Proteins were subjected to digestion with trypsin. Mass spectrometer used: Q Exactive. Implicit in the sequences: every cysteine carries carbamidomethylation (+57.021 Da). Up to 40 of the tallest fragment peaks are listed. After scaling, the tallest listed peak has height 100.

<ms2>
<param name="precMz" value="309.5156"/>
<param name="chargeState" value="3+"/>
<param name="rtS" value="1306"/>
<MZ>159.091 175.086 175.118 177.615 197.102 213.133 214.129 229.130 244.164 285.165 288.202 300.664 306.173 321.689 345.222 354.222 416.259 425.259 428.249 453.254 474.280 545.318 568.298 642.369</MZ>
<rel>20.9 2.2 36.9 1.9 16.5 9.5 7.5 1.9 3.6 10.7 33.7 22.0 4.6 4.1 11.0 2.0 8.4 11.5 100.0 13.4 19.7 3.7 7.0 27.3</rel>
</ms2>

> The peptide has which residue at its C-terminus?
Arginine, R.

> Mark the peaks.
immonium W 159.09, y_1 175.12, internal GR 214.13, y_3-NH3 2+ 229.13, b_3 285.17, y_2 288.20, y_5 2+ 321.69, a_5 425.26, y_7 2+ 428.25, b_5 453.25, y_3 474.28, y_4 545.32, y_5 642.37

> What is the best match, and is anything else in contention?
AGRPAWIR
Probability: 0.99
Other candidates: none